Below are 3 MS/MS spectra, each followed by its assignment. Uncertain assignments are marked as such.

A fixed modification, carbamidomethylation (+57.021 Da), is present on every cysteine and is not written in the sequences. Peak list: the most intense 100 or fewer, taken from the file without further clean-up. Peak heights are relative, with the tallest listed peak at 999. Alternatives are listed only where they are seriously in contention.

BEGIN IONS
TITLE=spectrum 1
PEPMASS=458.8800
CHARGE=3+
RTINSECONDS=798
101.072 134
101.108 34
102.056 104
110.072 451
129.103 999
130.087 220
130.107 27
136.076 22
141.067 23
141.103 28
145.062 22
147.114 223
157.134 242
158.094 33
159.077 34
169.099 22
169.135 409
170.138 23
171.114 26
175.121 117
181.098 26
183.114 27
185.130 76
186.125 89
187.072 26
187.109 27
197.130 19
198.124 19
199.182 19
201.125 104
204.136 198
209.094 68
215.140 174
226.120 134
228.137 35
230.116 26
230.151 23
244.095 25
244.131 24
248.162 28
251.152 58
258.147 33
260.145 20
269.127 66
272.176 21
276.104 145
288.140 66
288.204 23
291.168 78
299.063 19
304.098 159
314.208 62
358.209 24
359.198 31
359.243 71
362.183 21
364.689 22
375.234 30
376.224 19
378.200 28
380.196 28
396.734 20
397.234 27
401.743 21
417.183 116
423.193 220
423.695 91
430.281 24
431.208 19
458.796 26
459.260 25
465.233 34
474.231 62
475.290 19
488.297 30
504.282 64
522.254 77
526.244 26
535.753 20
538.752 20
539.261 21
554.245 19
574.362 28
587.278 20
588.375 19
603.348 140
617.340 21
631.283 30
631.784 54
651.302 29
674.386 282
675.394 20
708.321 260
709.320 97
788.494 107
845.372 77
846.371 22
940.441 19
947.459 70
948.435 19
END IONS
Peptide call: (carb)-LMELHGEGSSSGK (99%)
Modifications: carbamylation on the N-terminus
Assigned peaks:
101.108,K immonium
102.056,E immonium
110.072,H immonium
129.103,a1
130.087,y1-NH3
130.107,a1 iso1
145.062,internal-GS
147.114,y1
159.077,internal-GE-CO
186.125,y2-H2O
187.072,internal-GE
187.109,y2-NH3
204.136,y2
244.095,internal-GEG
251.152,internal-LH
260.145,a2
288.140,b2
291.168,y3
362.183,internal-ELH-H2O
378.200,y4
380.196,internal-ELH
417.183,b3
423.193,y9(2+)
423.695,y9(2+) iso1
465.233,y5
522.254,y6
651.302,y7
708.321,y8
709.320,y8 iso1
845.372,y9
846.371,y9 iso1

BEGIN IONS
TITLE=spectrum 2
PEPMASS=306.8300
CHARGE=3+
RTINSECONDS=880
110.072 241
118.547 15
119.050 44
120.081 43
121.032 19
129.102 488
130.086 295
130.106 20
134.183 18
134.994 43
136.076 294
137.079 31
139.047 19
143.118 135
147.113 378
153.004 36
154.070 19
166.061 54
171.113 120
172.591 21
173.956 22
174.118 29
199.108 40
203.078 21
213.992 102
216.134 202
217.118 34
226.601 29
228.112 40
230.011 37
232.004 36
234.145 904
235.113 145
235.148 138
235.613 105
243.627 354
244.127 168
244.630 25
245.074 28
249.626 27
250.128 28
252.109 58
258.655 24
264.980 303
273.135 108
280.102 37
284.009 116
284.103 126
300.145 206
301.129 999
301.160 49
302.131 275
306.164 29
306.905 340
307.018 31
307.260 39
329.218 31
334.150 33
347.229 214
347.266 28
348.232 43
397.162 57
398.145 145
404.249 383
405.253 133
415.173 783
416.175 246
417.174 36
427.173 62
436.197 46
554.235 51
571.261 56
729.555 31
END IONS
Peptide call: YHNVGLSK at M+1 (90%)
Modifications: none
Assigned peaks:
110.072,H immonium
129.102,y1-H2O
130.086,y1-NH3
130.106,y1-H2O iso1
136.076,Y immonium
137.079,Y immonium iso1
143.118,internal-GL-CO
147.113,y1
171.113,internal-GL
174.118,y3(2+)
216.134,y2-H2O
217.118,y2-NH3
234.145,y2
235.148,y2 iso1
252.109,internal-HN
273.135,a2
301.129,b2
302.131,b2 iso1
329.218,y3-H2O
347.229,y3
348.232,y3 iso1
397.162,b3-H2O
398.145,b3-NH3
404.249,y4
405.253,y4 iso1
415.173,b3
416.175,b3 iso1
554.235,b5-NH3
571.261,b5

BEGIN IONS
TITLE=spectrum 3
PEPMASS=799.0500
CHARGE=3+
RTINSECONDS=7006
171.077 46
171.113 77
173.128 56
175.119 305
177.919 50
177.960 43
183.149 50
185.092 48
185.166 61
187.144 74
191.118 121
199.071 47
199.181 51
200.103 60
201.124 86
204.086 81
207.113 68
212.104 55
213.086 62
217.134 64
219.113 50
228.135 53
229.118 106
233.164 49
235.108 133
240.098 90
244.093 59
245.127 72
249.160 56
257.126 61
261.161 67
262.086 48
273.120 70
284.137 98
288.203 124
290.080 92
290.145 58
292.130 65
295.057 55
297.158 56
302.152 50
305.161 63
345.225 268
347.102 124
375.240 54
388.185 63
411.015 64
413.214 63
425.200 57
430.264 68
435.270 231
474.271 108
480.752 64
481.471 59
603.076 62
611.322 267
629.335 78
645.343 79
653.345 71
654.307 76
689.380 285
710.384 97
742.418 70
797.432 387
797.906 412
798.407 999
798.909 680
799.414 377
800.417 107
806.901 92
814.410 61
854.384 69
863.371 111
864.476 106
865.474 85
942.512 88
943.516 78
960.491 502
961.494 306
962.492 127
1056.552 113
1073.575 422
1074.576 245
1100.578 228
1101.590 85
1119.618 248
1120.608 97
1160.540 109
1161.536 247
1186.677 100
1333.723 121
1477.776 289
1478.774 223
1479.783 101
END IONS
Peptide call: SGQQ(deam)ACEGVGSFLLYSVHEGIR (75%); else SGQQACEGVGSFLLYSVHEGIR at M+1 (20%)
A deamidated peptide is hard to tell from a heavier isotope of the unmodified one.
Assigned peaks under the best match:
175.119,y1
245.127,a3
273.120,b3
288.203,y2
292.130,internal-GSF
297.158,y5-H2O(2+)
345.225,y3
347.102,internal-CEG
474.271,y4
480.752,y8(2+)
611.322,y5
710.384,y6
797.432,y7
960.491,y8
961.494,y8 iso1
962.492,y8 iso2
1056.552,y9-NH3
1073.575,y9
1074.576,y9 iso1
1186.677,y10
1333.723,y11
1477.776,y13
1478.774,y13 iso1
1479.783,y13 iso2

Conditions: Organism of origin: Homo sapiens. The protease used was trypsin. Acquired with HCD fragmentation.